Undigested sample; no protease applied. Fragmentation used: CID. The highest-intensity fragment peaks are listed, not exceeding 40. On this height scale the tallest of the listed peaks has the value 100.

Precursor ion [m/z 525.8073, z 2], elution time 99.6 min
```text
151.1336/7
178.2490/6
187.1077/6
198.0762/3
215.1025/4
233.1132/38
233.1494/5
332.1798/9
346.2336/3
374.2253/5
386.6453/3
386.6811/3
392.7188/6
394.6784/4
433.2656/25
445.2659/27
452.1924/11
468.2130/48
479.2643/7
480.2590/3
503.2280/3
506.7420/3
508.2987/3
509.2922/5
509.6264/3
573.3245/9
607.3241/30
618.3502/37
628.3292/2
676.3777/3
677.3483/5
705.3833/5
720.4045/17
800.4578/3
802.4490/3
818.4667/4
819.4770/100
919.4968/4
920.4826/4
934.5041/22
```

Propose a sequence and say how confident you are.
IYDLLSITL (confidence 85%) / IDIIYSLIT (confidence 5%)

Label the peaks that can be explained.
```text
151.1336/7 n/a
178.2490/6 n/a
187.1077/6 n/a
198.0762/3 n/a
215.1025/4 n/a
233.1132/38 n/a
233.1494/5 y2
332.1798/9 n/a
346.2336/3 y3
374.2253/5 n/a
386.6453/3 n/a
386.6811/3 n/a
392.7188/6 n/a
394.6784/4 n/a
433.2656/25 y4
445.2659/27 n/a
452.1924/11 n/a
468.2130/48 n/a
479.2643/7 n/a
480.2590/3 n/a
503.2280/3 n/a
506.7420/3 n/a
508.2987/3 n/a
509.2922/5 n/a
509.6264/3 n/a
573.3245/9 n/a
607.3241/30 n/a
618.3502/37 b5
628.3292/2 n/a
676.3777/3 n/a
677.3483/5 n/a
705.3833/5 b6
720.4045/17 n/a
800.4578/3 b7-H2O
802.4490/3 n/a
818.4667/4 b7
819.4770/100 n/a
919.4968/4 n/a
920.4826/4 n/a
934.5041/22 n/a
```
Likely also present: ALFFQLVDV/2 at m/z 526.29, with 233.11 (y2); 332.18 (y3); 445.27 (y4); 479.26 (b4); 573.32 (y5); 607.32 (b5); 720.40 (b6); 819.48 (b7); 934.50 (b8)